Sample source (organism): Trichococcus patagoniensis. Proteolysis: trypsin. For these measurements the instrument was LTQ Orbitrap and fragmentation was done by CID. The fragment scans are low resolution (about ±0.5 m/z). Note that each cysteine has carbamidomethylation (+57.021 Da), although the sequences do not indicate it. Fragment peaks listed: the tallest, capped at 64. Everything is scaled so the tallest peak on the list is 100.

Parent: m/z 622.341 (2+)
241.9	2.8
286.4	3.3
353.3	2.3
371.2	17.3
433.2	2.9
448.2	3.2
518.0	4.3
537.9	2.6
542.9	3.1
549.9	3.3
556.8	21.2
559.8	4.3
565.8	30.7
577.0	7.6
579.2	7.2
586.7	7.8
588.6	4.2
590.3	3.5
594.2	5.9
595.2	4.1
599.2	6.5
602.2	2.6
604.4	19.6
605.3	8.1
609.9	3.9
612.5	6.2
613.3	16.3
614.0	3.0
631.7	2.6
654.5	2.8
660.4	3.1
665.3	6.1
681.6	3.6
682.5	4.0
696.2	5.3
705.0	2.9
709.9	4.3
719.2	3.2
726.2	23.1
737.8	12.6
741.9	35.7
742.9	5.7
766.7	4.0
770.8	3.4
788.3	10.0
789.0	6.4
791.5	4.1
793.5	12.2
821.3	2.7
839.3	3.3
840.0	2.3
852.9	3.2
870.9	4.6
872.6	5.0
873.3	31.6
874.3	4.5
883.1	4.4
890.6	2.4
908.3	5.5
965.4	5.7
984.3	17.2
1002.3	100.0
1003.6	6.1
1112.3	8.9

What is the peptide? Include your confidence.
  IKEFFKDGFI [very high, 99%]

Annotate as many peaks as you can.
579.2 = y5 | 726.2 = y6 | 873.3 = y7 | 1002.3 = y8 | 565.8 = y9^2 | 371.2 = b3 | 665.3 = b5 | 793.5 = b6 | 908.3 = b7 | 965.4 = b8 | 1112.3 = b9 | 984.3 = y8-H2O | 556.8 = b9^2 or y9-H2O^2 | 613.3 = precursor-H2O^2 | 874.3 = y7 M+1

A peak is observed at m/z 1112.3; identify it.
The peak at m/z 1112.3 is b9: the first 9 residues (IKEFFKDGF), charge 1+.

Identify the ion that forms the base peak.
m/z 1002.3 is labelled y8, which refers to the last 8 residues (EFFKDGFI), charge 1+.